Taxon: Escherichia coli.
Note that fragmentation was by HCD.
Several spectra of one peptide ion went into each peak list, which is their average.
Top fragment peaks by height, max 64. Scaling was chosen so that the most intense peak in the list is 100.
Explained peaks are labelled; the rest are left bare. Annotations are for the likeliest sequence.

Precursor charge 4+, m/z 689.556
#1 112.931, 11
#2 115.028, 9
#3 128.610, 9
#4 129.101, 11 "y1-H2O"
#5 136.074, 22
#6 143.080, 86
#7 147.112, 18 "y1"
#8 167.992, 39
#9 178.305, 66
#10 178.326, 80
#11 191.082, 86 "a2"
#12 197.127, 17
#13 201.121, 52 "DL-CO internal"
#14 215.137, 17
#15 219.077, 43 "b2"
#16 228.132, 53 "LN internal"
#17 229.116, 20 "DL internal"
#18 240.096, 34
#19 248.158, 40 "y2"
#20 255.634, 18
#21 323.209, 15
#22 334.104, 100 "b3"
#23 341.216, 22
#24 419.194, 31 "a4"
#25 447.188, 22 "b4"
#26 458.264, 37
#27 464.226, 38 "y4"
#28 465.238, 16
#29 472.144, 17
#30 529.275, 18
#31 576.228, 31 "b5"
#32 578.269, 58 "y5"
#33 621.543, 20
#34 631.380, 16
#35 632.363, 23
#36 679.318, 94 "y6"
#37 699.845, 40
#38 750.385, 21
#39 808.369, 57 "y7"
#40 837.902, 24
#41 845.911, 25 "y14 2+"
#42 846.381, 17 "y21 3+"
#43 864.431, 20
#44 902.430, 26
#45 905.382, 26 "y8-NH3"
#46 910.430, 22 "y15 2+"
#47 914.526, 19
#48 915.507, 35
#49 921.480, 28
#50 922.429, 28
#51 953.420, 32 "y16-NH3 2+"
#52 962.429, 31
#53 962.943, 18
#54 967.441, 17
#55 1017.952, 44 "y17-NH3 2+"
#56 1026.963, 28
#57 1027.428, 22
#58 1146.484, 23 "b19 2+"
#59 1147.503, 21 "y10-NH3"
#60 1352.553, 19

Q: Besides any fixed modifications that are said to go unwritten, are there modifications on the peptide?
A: Nope.

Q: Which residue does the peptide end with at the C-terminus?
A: Lysine, written K.

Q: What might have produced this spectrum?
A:
  SMDLEQECEQLREELNETNSETK [secure]